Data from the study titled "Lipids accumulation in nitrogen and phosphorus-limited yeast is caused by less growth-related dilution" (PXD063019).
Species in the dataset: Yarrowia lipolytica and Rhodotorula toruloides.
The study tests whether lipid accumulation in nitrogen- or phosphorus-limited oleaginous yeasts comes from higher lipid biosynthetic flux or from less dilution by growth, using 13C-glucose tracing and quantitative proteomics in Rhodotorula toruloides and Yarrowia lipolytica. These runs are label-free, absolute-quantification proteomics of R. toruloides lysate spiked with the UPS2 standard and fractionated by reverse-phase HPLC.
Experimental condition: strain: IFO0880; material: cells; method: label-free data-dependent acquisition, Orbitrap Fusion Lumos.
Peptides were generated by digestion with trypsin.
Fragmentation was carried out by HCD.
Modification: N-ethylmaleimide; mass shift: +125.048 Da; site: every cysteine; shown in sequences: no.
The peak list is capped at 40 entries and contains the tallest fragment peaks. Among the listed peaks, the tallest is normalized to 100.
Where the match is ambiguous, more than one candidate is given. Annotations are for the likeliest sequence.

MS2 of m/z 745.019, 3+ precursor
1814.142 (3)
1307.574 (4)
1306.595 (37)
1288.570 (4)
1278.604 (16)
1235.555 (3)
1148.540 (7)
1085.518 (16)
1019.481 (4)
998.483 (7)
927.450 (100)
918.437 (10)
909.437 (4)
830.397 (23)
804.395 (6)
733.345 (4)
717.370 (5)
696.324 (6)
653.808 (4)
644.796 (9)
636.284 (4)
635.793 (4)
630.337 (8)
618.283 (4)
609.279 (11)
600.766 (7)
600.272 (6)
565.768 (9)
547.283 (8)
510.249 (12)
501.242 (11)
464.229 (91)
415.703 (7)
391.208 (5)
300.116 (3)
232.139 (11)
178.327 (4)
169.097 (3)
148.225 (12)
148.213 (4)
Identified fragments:
mz,ion
232.139,y_2
547.283,y_5
733.345,y_7
830.397,y_8
415.703,y_8++
927.450,y_9
464.229,y_9++
998.483,y_10
1085.518,y_11
391.208,b_3
630.337,b_6
717.370,b_7
804.395,b_8
918.437,b_9
1019.481,b_10
510.249,b_10++
1148.540,b_11
1235.555,b_12
618.283,b_12++
1306.595,b_13
653.808,b_13++
909.437,y_9-H2O
501.242,b_10-H2O++
565.768,b_11-H2O++
609.279,b_12-H2O++
1288.570,b_13-H2O
644.796,b_13-H2O++
1278.604,a_13
169.097,int PA
Suggested sequence: SFRPAASSNTESAPPADSLDGR
Certainty: almost certain, 99%
Theoretical neutral mass: 2232.0407 Da; Matched intensity: 88%; Bond coverage: 13 of 21; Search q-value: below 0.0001; Protein's organism: Rhodotorula toruloides; Precursor neutral mass: 2232.035 Da; Residues whose order the peaks leave open: S1-R3, P4-A6, A16-D17, S18-D20, G21-R22